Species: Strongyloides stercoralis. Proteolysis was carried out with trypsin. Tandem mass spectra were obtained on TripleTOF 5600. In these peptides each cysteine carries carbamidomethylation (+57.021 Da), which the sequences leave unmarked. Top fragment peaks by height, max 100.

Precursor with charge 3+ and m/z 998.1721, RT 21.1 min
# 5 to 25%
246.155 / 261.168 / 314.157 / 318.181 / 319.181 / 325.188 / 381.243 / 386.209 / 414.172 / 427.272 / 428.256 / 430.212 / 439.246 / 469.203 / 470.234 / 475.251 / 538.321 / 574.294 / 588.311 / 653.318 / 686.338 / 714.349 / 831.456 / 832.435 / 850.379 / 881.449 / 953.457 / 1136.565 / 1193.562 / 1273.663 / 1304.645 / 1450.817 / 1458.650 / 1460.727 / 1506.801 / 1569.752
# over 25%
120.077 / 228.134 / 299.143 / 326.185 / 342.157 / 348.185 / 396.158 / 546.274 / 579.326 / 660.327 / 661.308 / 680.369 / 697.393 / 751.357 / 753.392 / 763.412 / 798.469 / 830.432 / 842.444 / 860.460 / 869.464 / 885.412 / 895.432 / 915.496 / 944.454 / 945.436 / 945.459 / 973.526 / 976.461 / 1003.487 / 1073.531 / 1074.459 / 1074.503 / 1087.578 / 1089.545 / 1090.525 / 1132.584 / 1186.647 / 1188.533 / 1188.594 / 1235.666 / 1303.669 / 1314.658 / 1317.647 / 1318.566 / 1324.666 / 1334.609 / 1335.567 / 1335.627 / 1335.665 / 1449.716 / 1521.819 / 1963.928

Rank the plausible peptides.
1. SALNPITYLNVQGSSIFNENGINNWAR 0.99

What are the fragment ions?
mz,ion
830.432,y7
660.327,y5
973.526,b9
546.274,y4
697.393,b7
1087.578,b10
1186.647,b11
680.369,b7-NH3
1073.531,y9
944.454,y8
842.444,b8-H2O
860.460,b8
1334.609,y11
895.432,y16-NH3²⁺
325.188,internal-LNP
386.209,b4
475.251,internal-PITY
246.155,y2
953.457,y17²⁺

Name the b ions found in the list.
b4, b7, b8, b9, b10 and b11.